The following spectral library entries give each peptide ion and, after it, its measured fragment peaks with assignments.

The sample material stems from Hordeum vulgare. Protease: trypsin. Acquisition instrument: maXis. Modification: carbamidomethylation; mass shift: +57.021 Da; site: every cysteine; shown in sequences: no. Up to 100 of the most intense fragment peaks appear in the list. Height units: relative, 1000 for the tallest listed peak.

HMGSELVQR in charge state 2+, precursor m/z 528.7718
252.088[41]
269.107[870] "b2"
269.176[56]
270.135[74]
271.195[34]
272.168[43]
274.136[35]
286.156[182] "y2-NH3"
297.192[29]
300.115[60]
303.181[144] "y2"
308.121[324] "b3-H2O"
309.150[80]
309.187[48]
312.828[34]
319.201[45]
322.191[63]
324.141[43]
324.147[90]
326.129[80] "b3"
337.194[56]
338.215[57]
340.150[38]
345.149[52]
349.178[56]
351.152[104]
354.182[40]
356.208[38]
358.190[44]
359.149[32]
361.136[49]
368.173[38]
368.200[35]
369.122[34]
372.220[62]
385.225[75] "y3-NH3"
387.133[55]
387.194[117]
394.080[37]
394.269[36]
395.153[32] "b4-H2O"
399.809[44]
400.319[39]
401.749[90]
405.147[92] "int(MGSE)"
408.226[32]
418.246[49]
423.196[70]
423.235[61]
440.282[59]
442.239[36]
450.183[55]
452.260[60]
457.203[79]
459.253[57]
486.266[64]
492.753[30]
502.232[58]
510.326[83]
515.246[76]
515.336[254] "y4"
541.232[74]
542.210[83] "b5"
584.316[87]
592.273[35]
609.323[31]
620.285[38]
627.309[48]
644.388[46] "y5"
654.293[63]
655.331[49]
707.380[36]
716.422[32]
731.416[90] "y6"
732.418[150]
746.392[32]
753.467[30]
754.361[40] "b7"
772.408[47]
788.433[1000] "y7"
788.543[70]
902.458[56] "y8-NH3"
919.473[534] "y8"
Match confidence: 99%